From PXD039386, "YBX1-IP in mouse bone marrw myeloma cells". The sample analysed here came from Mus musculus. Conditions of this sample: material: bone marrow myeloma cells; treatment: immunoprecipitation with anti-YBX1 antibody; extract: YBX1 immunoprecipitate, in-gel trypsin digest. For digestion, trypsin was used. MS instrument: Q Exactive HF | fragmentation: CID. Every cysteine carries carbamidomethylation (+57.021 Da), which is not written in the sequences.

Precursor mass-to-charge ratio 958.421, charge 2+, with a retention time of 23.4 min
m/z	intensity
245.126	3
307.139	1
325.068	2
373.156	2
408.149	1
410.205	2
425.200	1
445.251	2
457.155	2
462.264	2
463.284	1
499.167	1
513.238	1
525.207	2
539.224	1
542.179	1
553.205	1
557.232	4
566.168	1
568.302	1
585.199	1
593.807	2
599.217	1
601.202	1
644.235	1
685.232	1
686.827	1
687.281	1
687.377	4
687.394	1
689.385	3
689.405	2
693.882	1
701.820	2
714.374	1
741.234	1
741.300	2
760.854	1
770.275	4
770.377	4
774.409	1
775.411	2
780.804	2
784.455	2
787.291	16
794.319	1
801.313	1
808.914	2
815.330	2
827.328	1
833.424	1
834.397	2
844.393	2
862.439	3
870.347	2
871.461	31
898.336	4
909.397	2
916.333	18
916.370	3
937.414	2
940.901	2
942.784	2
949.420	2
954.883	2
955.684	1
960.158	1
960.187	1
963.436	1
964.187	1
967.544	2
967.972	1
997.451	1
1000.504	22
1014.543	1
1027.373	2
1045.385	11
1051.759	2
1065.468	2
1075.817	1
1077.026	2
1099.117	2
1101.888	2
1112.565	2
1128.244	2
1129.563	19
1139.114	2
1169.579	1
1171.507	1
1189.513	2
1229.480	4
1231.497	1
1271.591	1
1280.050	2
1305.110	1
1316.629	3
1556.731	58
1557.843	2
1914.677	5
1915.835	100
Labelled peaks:
- 462.26: y4
- 687.38: y6 +PQ
- 774.41: y7 +S
- 871.46: y8 +P
- 1000.50: y9 +E
- 1129.56: y10 +E
- 686.83: y12^2 +GW
- 1556.73: y14 +PS
- 457.16: b4
- 601.20: b6 +SG
- 787.29: b7 +W
- 916.33: b8 +E
- 1045.39: b9 +E
- 245.13: y2-NH3
- 834.40: y15-H2O^2
- 1027.37: b9-H2O
- 949.42: p-H2O^2
- 1915.84: p
- 410.21: internal PSPQ
- 557.23: internal PSGWE
Top candidate: DDEPSGWEEPSPQSISR [secure, 99%]
Matched intensity: 69%
Cleavages seen: 10 of 16
From protein: Trinucleotide repeat-containing gene 6B protein (Tnrc6b, Q8BKI2)
Measured neutral mass: 1914.827 Da
Order not shown by the fragments: D1-E3, P12-Q13, S14-R17